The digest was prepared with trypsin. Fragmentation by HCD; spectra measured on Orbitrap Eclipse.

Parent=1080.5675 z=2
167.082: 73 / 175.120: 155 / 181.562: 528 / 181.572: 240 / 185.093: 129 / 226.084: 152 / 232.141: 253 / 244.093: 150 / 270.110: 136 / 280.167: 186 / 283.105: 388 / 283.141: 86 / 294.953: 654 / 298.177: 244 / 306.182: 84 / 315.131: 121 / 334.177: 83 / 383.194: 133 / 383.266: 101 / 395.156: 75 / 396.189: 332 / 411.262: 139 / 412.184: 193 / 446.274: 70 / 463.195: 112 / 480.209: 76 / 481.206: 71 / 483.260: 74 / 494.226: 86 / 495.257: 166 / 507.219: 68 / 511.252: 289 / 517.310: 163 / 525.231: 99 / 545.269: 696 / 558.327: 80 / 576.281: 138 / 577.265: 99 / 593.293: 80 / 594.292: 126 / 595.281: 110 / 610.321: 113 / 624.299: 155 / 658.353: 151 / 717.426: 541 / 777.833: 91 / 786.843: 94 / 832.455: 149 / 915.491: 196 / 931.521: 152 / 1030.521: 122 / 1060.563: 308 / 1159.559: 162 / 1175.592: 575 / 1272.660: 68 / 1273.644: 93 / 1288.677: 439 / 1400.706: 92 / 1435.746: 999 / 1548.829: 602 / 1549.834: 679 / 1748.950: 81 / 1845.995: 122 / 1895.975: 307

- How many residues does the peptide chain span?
  Length: 19 residues.

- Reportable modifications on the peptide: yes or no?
  Yes, the peptide carries acetylation on K18.

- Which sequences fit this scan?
  #1 ENAPSIIFIDEVDSIATK[Acetyl]R (prob. 99%)

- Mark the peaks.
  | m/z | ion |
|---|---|
| 175.12 | y1 |
| 226.08 | b2-H2O |
| 244.09 | b2 |
| 280.17 | internal-PSI-H2O |
| 283.14 | internal-NAP |
| 298.18 | internal-PSI |
| 315.13 | b3 |
| 395.16 | b4-NH3 |
| 411.26 | internal-PSII |
| 412.18 | b4 |
| 446.27 | y3 |
| 481.21 | b5-H2O |
| 517.31 | y4 |
| 558.33 | internal-PSIIF |
| 594.29 | b6-H2O |
| 717.43 | y6 |
| 832.46 | y7 |
| 931.52 | y8 |
| 1060.56 | y9 |
| 1175.59 | y10 |
| 1288.68 | y11 |
| 1435.75 | y12 |
| 1548.83 | y13 |
| 1549.83 | y13 13C |
| 1748.95 | y15 |
| 1846.00 | y16 |

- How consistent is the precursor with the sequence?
  The expected m/z is 1080.5628, making the error +4.4 ppm.

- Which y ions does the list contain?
  y1, y3, y4, y6, y7, y8, y9, y10, y11, y12, y13, y15 and y16.